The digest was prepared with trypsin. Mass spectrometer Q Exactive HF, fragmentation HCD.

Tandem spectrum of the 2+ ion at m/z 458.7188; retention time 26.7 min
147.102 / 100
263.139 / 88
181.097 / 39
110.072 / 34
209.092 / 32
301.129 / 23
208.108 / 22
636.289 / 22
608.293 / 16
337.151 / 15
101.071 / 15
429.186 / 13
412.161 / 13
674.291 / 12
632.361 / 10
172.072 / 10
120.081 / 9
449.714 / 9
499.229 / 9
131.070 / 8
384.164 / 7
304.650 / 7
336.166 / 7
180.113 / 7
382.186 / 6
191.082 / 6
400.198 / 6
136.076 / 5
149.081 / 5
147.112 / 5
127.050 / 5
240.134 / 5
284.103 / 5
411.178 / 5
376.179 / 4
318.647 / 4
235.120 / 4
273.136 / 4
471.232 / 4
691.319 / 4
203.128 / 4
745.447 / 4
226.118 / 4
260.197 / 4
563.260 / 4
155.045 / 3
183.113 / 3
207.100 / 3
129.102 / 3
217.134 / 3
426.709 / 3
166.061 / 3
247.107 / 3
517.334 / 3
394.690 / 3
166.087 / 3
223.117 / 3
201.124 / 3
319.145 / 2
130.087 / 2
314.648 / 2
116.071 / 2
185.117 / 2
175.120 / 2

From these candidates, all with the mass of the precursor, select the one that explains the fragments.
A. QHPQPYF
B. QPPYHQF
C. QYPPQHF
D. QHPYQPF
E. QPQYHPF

Option E. Counting the matched b and y ions gives 3 for A, 5 for B, 3 for C, 4 for D and 8 for E.

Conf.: very high
Fragment ions:
101.071 a1
110.072 Imm-H
120.081 Imm-F
136.076 Imm-Y
166.087 y1
208.108 b2-H2O
209.092 b2-NH3
226.118 b2
235.120 internal HP
263.139 y2
273.136 internal YH-CO
301.129 internal YH
318.647 b5-H2O²⁺
336.166 b3-H2O
337.151 b3-NH3
376.179 b6²⁺
382.186 y3-H2O
394.690 y6²⁺
400.198 y3
429.186 internal QYH
449.714 p-H2O²⁺
499.229 b4-H2O
563.260 y4
636.289 b5-H2O
674.291 y5-NH3
691.319 y5